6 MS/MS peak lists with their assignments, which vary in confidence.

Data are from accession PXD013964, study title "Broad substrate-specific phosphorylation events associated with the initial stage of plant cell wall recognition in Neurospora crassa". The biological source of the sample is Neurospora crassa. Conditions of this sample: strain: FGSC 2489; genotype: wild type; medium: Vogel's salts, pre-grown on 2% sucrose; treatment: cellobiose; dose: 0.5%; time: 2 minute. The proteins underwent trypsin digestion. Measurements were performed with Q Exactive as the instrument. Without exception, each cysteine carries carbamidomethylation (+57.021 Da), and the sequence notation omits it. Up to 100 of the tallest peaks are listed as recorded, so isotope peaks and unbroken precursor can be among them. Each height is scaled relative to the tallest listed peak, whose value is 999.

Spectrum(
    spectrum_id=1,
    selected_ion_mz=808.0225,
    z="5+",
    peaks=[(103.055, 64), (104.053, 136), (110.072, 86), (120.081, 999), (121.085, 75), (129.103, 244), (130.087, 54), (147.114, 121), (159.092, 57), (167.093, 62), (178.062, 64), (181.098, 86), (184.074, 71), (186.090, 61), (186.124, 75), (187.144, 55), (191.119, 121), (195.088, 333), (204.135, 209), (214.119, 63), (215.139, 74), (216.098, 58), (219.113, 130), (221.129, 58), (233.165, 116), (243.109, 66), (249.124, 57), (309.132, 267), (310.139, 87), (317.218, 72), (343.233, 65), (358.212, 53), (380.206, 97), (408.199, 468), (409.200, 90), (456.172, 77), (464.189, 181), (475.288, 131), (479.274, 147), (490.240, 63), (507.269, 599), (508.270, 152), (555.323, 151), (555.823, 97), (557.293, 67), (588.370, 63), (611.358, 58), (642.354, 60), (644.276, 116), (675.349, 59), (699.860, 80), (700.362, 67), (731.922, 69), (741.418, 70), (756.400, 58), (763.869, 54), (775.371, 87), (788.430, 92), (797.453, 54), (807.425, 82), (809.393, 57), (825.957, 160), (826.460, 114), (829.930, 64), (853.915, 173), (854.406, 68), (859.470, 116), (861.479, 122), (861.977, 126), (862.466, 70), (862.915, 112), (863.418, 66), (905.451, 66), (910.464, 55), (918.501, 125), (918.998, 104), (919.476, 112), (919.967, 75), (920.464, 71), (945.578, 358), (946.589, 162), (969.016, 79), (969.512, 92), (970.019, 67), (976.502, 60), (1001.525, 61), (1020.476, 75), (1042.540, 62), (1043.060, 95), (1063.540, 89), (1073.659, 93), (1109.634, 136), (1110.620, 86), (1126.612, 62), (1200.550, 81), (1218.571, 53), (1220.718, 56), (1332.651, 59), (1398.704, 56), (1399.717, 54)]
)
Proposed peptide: GHNVVPSSSVVPHNDPTLLFTNAGMNQFKPIFLGTIGK selected as M+2 85%; or GHNVVPSSSVVPHN[Deamidated]DPTLLFTNAGMNQFKPIFLGTIGK selected as M+1 10%
A deamidated peptide is hard to tell from a heavier isotope of the unmodified one.
Backbone bonds with an ion: 23 of 37; Taxon: Neurospora crassa
Explained peaks, taking the likeliest candidate: 147.114 y1, 204.135 y2, 317.218 y3, 475.288 y5, 588.370 y6, 945.578 y9, 1073.659 y10, 1220.718 y11, 731.922 y13++, 797.453 y14++, 825.957 y15++, 861.479 y16++, 918.501 y17++, 969.016 y18++, 1042.540 y19++, 195.088 b2, 309.132 b3, 408.199 b4, 507.269 b5, 1063.540 b11, 763.869 b15++, 862.915 b17++, 919.476 b18++, 129.103 y1-H2O, 130.087 y1-NH3, 186.124 y2-H2O, 788.430 y14-H2O++, 490.240 b5-NH3, 853.915 b17-H2O++, 854.406 b17-NH3++, 910.464 b18-H2O++, 1398.704 b27-H2O++, 167.093 a2, 380.206 a4, 479.274 a5, 187.144 int TL-CO, 214.119 int NV, 215.139 int TL, 216.098 int TN, 221.129 int FT-CO, 243.109 int NQ, 249.124 int FT, 358.212 int PIF, 464.189 int PHND, 557.293 int PSSSVV, 104.053 immonium M, 110.072 immonium H, 120.081 immonium F, 121.085 immonium F isotope, 409.200 b4 isotope, 508.270 b5 isotope, 826.460 y15++ isotope, 861.977 y16++ isotope, 863.418 b17++ isotope, 918.998 y17++ isotope, 946.589 y9 isotope, 969.512 y18++ isotope, 970.019 y18++ 2nd isotope

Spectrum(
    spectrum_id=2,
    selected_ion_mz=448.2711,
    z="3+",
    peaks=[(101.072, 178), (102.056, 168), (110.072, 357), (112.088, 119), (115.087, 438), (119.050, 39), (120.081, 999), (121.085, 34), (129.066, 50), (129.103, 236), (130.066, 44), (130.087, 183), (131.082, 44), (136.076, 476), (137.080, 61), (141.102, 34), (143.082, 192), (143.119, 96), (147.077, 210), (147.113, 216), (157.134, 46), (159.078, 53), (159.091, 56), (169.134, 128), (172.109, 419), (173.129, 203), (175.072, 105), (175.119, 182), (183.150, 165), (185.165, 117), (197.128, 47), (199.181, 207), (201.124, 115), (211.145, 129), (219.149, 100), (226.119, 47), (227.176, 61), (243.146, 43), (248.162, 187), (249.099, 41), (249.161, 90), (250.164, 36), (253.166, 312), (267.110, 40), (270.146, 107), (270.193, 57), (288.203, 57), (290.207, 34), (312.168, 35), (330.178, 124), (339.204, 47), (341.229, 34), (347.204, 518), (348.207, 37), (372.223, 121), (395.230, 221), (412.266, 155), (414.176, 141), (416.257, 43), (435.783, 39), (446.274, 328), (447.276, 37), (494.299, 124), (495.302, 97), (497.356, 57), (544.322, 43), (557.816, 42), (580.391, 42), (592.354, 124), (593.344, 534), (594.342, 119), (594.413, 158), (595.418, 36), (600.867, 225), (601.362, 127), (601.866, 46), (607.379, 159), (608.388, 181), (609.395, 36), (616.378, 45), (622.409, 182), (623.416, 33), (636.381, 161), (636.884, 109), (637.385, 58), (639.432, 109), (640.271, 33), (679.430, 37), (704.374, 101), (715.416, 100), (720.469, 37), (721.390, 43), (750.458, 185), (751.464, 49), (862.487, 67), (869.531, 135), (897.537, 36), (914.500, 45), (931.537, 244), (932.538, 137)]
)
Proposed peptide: AALRPLQFVSAR[Methyl] 70%
Explained peaks: 347.204 y3, 446.274 y4, 593.344 y5, 721.390 y6, 931.537 y8, 544.322 y9++, 600.867 y10++, 636.381 y11++, 143.082 b2, 412.266 b4, 622.409 b6, 750.458 b7, 897.537 b8, 172.109 y1-NH3, 243.146 y2-NH3, 330.178 y3-NH3, 704.374 y6-NH3, 914.500 y8-NH3, 592.354 y10-NH3++, 115.087 a2, 594.413 a6, 131.082 int SA-CO, 159.078 int SA, 183.150 int PL-CO, 211.145 int PL, 270.193 int LR, 339.204 int PLQ, 341.229 int ALR, 495.302 int RPLQ, 101.072 immonium Q, 112.088 immonium R-NH3, 120.081 immonium F, 121.085 immonium F isotope, 348.207 y3 isotope, 447.276 y4 isotope, 594.342 y5 isotope, 595.418 a6 isotope, 623.416 b6 isotope, 636.884 y11++ isotope, 637.385 y11++ 2nd isotope, 751.464 b7 isotope, 932.538 y8 isotope

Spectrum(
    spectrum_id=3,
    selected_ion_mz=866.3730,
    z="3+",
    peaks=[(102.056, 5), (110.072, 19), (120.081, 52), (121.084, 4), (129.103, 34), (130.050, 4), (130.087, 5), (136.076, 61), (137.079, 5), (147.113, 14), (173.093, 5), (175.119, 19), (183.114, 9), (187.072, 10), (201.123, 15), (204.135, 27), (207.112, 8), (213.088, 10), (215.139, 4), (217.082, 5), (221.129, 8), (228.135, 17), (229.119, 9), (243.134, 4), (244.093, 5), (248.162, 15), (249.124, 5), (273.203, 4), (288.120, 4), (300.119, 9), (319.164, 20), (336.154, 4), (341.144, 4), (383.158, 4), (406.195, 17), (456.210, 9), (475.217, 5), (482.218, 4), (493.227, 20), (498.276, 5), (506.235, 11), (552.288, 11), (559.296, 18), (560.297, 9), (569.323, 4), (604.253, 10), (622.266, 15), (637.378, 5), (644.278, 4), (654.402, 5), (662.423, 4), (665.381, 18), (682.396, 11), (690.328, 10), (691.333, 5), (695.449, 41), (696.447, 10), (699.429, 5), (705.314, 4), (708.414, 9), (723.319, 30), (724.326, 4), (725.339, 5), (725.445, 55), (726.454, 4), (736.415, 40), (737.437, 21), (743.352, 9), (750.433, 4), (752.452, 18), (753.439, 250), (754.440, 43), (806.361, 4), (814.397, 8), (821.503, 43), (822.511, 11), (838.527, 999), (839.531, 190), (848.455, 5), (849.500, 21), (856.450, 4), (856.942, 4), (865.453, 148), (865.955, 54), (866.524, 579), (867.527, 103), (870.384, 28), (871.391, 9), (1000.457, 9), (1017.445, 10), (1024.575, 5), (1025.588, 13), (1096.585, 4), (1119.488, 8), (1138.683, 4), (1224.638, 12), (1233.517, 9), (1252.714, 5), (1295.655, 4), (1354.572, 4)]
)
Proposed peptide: KDPDSTVAGEGGSYDTFFTESSN[Deamidated]GK 90%
Backbone bonds with an ion: 13 of 24; Taxon: Neurospora crassa
Explained peaks: 147.113 y1, 204.135 y2, 319.164 y3, 406.195 y4, 493.227 y5, 622.266 y6, 723.319 y7, 870.384 y8, 1017.445 y9, 456.210 b4, 743.352 b7, 814.397 b8, 1000.457 b10, 129.103 y1-H2O, 130.087 y1-NH3, 475.217 y5-H2O, 604.253 y6-H2O, 705.314 y7-H2O, 102.056 immonium E, 120.081 immonium F, 136.076 immonium Y, 121.084 immonium F isotope, 137.079 immonium Y isotope, 724.326 y7 isotope, 871.391 y8 isotope

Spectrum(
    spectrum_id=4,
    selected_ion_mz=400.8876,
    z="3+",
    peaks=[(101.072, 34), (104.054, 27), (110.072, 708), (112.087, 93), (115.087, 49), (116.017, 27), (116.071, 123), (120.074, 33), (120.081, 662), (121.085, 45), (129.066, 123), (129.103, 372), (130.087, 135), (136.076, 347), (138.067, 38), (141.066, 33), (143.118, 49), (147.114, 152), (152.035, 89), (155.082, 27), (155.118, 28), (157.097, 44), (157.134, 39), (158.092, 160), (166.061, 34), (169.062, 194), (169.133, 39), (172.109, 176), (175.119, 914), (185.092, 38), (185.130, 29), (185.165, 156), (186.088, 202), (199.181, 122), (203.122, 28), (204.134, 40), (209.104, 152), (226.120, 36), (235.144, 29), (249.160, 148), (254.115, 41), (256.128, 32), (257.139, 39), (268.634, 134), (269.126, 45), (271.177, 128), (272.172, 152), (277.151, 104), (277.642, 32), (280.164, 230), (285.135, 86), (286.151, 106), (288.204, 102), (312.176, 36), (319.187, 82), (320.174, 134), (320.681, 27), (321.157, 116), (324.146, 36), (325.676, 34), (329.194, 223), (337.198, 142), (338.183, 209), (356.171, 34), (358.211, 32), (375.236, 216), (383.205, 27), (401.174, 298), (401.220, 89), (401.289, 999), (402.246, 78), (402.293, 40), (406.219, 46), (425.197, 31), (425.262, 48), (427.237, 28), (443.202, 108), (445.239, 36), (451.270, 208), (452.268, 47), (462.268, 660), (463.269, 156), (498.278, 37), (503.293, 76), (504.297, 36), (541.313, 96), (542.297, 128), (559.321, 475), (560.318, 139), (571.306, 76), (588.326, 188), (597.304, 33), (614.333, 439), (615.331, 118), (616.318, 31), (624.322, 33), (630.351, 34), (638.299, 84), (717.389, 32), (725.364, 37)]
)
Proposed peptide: unknown

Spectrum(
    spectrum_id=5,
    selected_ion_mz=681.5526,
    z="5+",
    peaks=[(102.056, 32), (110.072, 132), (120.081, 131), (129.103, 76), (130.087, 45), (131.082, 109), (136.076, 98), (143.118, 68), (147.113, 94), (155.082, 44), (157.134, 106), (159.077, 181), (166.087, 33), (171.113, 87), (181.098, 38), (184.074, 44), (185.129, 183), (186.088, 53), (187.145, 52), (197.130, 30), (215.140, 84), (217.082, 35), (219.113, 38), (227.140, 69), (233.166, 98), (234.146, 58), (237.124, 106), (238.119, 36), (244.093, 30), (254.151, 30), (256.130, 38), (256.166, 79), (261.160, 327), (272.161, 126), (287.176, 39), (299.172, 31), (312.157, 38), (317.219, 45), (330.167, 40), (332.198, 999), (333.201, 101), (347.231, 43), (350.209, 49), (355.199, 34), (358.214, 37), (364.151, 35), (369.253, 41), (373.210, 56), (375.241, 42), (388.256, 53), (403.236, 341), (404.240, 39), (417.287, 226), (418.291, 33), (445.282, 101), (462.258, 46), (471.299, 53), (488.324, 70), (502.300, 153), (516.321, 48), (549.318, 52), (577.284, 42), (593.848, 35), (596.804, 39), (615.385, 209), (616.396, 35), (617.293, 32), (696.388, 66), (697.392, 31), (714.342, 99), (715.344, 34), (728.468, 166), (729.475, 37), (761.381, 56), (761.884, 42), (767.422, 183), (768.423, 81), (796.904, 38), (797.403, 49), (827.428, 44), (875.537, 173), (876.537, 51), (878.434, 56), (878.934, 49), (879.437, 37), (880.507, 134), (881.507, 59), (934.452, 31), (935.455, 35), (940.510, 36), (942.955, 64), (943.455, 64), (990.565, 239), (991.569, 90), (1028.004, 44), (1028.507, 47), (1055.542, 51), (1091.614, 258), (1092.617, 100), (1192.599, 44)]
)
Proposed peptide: ANLLHFAIVGGGPTGIEYASELHDLIHDDLSK selected as M+1 99%
Backbone bonds with an ion: 21 of 31; Taxon: Neurospora crassa
Explained peaks: 147.113 y1, 234.146 y2, 347.231 y3, 462.258 y4, 577.284 y5, 714.342 y6, 827.428 y7, 940.510 y8, 1055.542 y9, 1192.599 y10, 596.804 y10++, 761.381 y13++, 796.904 y14++, 878.434 y15++, 942.955 y16++, 1028.004 y18++, 186.088 b2, 299.172 b3, 549.318 b5, 696.388 b6, 767.422 b7, 880.507 b8, 129.103 y1-H2O, 130.087 y1-NH3, 238.119 int GPT-H2O, 254.151 int TGI-H2O, 256.130 int GPT, 272.161 int TGI, 312.157 int SEL-H2O, 330.167 int SEL, 332.198 int FAI, 364.151 int EYA, 102.056 immonium E, 110.072 immonium H, 120.081 immonium F, 136.076 immonium Y, 333.201 int FAI isotope, 697.392 b6 isotope, 715.344 y6 isotope, 761.884 y13++ isotope, 768.423 b7 isotope, 797.403 y14++ isotope, 878.934 y15++ isotope, 879.437 y15++ 2nd isotope, 881.507 b8 isotope, 943.455 y16++ isotope, 1028.507 y18++ isotope

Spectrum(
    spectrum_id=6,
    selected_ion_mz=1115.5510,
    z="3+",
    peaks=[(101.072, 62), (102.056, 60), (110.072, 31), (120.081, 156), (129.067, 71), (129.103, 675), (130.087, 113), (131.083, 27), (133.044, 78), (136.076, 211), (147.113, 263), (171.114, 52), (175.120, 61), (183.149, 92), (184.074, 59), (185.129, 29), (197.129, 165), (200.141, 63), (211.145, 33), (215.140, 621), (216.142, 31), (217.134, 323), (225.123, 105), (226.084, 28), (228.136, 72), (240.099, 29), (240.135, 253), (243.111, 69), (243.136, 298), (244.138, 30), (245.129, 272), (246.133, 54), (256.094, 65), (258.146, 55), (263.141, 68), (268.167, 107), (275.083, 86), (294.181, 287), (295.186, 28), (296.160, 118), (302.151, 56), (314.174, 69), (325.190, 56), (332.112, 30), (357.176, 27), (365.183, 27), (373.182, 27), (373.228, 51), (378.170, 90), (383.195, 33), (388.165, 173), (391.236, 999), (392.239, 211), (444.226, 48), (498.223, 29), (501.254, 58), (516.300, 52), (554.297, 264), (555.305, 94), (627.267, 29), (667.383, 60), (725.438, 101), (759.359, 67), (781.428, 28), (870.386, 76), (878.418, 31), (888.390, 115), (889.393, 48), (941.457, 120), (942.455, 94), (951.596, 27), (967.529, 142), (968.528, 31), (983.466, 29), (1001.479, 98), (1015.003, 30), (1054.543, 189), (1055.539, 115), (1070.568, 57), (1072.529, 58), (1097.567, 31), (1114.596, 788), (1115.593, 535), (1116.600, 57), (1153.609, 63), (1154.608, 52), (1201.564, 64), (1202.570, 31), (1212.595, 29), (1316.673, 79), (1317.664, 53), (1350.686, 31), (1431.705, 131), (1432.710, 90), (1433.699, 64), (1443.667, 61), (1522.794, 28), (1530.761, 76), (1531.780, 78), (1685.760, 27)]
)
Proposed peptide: ELASDEKDLAEQNIEKVDYVICNLYPFK selected as M+1 98%
Backbone bonds with an ion: 19 of 27; Taxon: Neurospora crassa
Explained peaks: 147.113 y1, 294.181 y2, 391.236 y3, 554.297 y4, 667.383 y5, 781.428 y6, 941.457 y7, 1054.543 y8, 1153.609 y9, 1316.673 y10, 1431.705 y11, 1530.761 y12, 243.136 b2, 314.174 b3, 888.390 b8, 1001.479 b9, 1072.529 b10, 1201.564 b11, 1443.667 b13, 129.103 y1-H2O, 130.087 y1-NH3, 225.123 b2-H2O, 296.160 b3-H2O, 383.195 b4-H2O, 498.223 b5-H2O, 627.267 b6-H2O, 870.386 b8-H2O, 983.466 b9-H2O, 102.056 a1, 215.140 a2, 185.129 int LA, 200.141 int NI-CO, 217.134 int PF-CO, 228.136 int NI, 240.135 int EK-H2O, 243.111 int QN, 245.129 int PF, 258.146 int EK, 263.141 int YV, 275.083 int CN, 332.112 int SDE, 357.176 int NIE, 378.170 int VDY, 388.165 int ICN, 501.254 int ICNL, 101.072 immonium Q, 120.081 immonium F, 133.044 immonium C(cam), 136.076 immonium Y, 216.142 a2 isotope, 244.138 b2 isotope, 246.133 int PF isotope, 295.186 y2 isotope, 392.239 y3 isotope, 555.305 y4 isotope, 889.393 b8 isotope, 942.455 y7 isotope, 1055.539 y8 isotope, 1154.608 y9 isotope, 1202.570 b11 isotope, 1432.710 y11 isotope